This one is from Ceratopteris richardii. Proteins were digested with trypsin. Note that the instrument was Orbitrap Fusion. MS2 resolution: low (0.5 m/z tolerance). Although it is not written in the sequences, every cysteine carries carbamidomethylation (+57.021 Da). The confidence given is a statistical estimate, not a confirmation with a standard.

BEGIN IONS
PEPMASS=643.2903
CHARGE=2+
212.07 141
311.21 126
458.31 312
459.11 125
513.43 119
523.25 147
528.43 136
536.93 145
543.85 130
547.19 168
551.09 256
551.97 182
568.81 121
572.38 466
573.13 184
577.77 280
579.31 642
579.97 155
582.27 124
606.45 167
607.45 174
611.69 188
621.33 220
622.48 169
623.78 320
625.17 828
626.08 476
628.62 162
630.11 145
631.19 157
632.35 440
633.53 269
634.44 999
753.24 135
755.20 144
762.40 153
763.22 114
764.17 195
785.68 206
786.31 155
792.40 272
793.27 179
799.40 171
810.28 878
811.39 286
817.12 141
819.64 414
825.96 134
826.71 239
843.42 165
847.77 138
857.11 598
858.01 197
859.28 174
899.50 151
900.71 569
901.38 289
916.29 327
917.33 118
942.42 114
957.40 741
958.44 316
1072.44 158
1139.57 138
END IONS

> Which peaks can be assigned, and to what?
523.25 [y4]; 753.24 [y6 +ET]; 810.28 [y7 +G]; 957.40 [y8 +F]; 572.38 [y10²⁺ +SV]; 1139.57 [b11]; 212.07 [b3-H2O]; 311.21 [b4-H2O]; 458.31 [b5-H2O]; 859.28 [b9-H2O]; 634.44 [precursor-H2O²⁺]; 459.11 [b5-H2O 13C]; 811.39 [y7 13C]; 958.44 [y8 13C]

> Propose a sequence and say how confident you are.
AASVFGETNM(+15.99)DK [99%]

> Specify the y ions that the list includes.
y4, y6, y7, y8 and y10.